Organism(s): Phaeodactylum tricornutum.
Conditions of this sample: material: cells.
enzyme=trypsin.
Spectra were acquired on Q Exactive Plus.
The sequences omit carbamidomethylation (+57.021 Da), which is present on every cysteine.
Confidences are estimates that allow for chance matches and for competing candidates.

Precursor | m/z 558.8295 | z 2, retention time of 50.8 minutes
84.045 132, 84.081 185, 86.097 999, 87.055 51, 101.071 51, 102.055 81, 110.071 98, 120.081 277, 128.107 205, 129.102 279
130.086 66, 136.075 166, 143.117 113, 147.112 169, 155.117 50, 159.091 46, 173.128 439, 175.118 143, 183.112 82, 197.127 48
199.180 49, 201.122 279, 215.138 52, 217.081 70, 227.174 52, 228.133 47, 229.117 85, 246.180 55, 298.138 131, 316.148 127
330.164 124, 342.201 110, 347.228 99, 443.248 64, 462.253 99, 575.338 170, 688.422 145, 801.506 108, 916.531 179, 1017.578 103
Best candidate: VTDLLLDTVK
Match confidence: firm
Modified residues: none | Theoretical neutral mass: 1115.6438 Da | Mass error: +0.6 ppm | Matched intensity: 73% | Bonds covered: 9 of 9 | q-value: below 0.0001 | Species: Phaeodactylum tricornutum | Measured neutral mass: 1115.644 Da
Annotated peaks:
84.045 132 "?", 84.081 185 "Imm-K-NH3", 86.097 999 "Imm-L/I", 87.055 51 "?", 101.071 51 "?", 102.055 81 "?", 110.071 98 "?", 120.081 277 "?", 128.107 205 "?", 129.102 279 "y1-H2O"
130.086 66 "y1-NH3", 136.075 166 "?", 143.117 113 "?", 147.112 169 "y1", 155.117 50 "?", 159.091 46 "?", 173.128 439 "a2", 175.118 143 "?", 183.112 82 "b2-H2O", 197.127 48 "?"
199.180 49 "LL-CO internal", 201.122 279 "b2", 215.138 52 "?", 217.081 70 "TD internal", 227.174 52 "LL internal", 228.133 47 "?", 229.117 85 "DL internal", 246.180 55 "y2", 298.138 131 "b3-H2O", 316.148 127 "b3"
330.164 124 "TDL internal", 342.201 110 "DLL internal", 347.228 99 "y3", 443.248 64 "TDLL internal", 462.253 99 "y4", 575.338 170 "y5", 688.422 145 "y6", 801.506 108 "y7", 916.531 179 "y8", 1017.578 103 "y9"